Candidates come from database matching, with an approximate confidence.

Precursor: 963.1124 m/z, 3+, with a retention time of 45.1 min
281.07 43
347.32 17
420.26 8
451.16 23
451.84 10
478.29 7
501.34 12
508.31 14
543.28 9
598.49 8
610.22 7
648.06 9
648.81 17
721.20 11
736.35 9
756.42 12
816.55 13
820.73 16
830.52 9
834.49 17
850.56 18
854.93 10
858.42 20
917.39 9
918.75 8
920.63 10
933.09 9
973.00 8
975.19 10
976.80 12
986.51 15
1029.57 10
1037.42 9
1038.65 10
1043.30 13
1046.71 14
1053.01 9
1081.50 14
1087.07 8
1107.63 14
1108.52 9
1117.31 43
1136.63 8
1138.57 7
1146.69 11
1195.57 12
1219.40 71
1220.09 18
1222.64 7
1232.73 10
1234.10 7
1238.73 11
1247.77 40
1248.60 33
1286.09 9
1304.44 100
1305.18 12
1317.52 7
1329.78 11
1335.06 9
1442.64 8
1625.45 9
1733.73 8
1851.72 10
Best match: [+304.2054]-VEAK[+304.2054]EESEESDEDM[+15.9949]GFGLFD
Est. probability: 99%
PTMs: an iTRAQ 8-plex tag on the N-terminus, an iTRAQ 8-plex tag on K4 and oxidation on M14
Chemical formula: C109[13C]14H187N27[15N]2O48S
Calculated mass: 2886.3214 Da
Precursor mass error: -2.1 ppm
Share of listed intensity explained: 41%
Bond coverage: 9 of 19
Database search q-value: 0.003
From protein: Large ribosomal subunit protein uL10 (Rplp0, P19945)
Position in protein: 298-317
Order not fixed by the main ion series: V1-K4, S7-E9, S10-E12, D13-M14, F19-D20
Peak assignments: 1304.44 -> b18++; 1219.40 -> b16++; 281.07 -> y2; 1117.31 -> b14++; 1247.77 -> b17++; 451.16 -> y4; 820.73 -> b9++; 1238.73 -> b17-H2O++; 1851.72 -> y16; 854.93 -> b10-H2O++; 917.39 -> y8; 648.06 -> b6++; 598.49 -> y5; 1136.63 -> b15-H2O++

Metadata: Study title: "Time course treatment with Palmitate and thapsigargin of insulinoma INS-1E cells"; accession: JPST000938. Sample origin: Rattus rattus. The sample: material: INS-1E insulinoma cells; strain: INS-1E. The peptides come from proteins digested with trypsin. Instrument: LTQ Orbitrap Velos, CID. MS2 resolution: low (0.5 m/z tolerance).